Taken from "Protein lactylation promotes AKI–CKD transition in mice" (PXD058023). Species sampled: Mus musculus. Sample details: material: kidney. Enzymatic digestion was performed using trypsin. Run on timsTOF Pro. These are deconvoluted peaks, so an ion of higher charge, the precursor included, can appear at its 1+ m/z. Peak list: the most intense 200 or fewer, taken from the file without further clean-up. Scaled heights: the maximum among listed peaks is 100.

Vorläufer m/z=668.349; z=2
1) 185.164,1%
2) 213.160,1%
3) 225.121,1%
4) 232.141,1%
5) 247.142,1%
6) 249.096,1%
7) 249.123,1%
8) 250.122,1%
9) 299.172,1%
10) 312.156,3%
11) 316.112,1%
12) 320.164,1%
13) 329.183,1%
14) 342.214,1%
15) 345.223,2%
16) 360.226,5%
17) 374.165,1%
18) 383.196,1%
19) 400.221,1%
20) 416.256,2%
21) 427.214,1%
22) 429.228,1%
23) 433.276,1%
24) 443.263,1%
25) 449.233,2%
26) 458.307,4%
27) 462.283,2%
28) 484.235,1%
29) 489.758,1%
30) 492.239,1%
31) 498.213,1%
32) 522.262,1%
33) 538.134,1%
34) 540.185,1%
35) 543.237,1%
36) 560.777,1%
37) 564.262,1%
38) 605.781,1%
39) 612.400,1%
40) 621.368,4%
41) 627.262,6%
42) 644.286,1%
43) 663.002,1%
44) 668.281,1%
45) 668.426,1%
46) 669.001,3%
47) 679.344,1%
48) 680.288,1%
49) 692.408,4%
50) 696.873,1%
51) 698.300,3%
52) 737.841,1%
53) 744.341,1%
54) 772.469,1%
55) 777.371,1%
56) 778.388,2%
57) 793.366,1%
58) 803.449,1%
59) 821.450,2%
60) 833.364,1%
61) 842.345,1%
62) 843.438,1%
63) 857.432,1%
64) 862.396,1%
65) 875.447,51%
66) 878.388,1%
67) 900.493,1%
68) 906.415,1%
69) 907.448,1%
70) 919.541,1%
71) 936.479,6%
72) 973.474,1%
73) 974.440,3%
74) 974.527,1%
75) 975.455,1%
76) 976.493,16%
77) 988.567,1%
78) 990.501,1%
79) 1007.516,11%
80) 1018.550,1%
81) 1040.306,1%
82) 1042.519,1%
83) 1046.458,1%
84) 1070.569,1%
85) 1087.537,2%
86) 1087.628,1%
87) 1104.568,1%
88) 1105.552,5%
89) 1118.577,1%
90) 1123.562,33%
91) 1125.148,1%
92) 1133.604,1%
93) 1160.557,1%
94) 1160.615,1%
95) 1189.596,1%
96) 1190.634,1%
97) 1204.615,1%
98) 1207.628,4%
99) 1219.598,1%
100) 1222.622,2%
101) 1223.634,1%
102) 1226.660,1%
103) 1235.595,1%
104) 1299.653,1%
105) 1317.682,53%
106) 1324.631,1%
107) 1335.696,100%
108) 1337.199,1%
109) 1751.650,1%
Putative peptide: QK[+72.0211]ADEAYLIGR
Probability correct: 90%
Runners-up: n/a
Theoretical neutral mass: 1334.6830 Da
Cleavages seen: 9 of 10
Residues the ladder does not order: G10-R11
Peak assignments: 232.141 is y2+; 345.223 is y3+; 458.307 is y4+; 621.368 is y5+; 692.408 is y6+; 821.450 is y7+; 936.479 is y8+; 1007.516 is y9+; 1207.628 is y10+; 329.183 is b2+; 400.221 is b3+; 644.286 is b5+; 878.388 is b7+; 1104.568 is b9+; 803.449 is y7-H2O+; 312.156 is b2-NH3+; 383.196 is b3-NH3+; 498.213 is b4-NH3+; 627.262 is b5-NH3+; 698.300 is b6-NH3+; 974.440 is b8-NH3+; 1087.537 is b9-NH3+; 1335.696 is prec+